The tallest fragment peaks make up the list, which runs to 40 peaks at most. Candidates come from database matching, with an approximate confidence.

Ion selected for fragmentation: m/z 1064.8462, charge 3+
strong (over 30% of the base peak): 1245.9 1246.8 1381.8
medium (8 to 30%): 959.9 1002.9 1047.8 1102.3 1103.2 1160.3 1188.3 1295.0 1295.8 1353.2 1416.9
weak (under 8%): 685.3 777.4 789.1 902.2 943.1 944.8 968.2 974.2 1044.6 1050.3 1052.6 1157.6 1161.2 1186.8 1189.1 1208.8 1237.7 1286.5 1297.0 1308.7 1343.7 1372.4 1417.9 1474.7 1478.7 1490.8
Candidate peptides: {"SVSSAGDVN[Deamidated]GDGLDDLIVGAYQANLANKGDAGK": "35%", "SVSSAGDVNGDGLDDLIVGAYQANLAN[Deamidated]KGDAGK": "15%", "SVSSAGDVNGDGLDDLIVGAYQAN[Deamidated]LANKGDAGK": "10%"}
These differ only in where the modification sits.
Measured neutral mass: 3191.517 Da
Assigned peaks (first sequence):
  1245.9 y(25)^2+
  1002.9 y(31)^3+
  1188.3 y(24)^2+
  1102.3 y(22)^2+
  1295.0 y(26)^2+
  1416.9 y(29)^2+
  959.9 y(19)^2+
  1343.7 y(27)-H2O^2+
  1186.8 y(12)
  789.1 y(16)^2+
  685.3 b(8)-H2O

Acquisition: Species in the dataset: Bathymodiolus thermophilus and Bathymodiolus azoricus. The sample: material: gill tissue. Proteolysis: trypsin. Fragment tolerance: 0.5 m/z.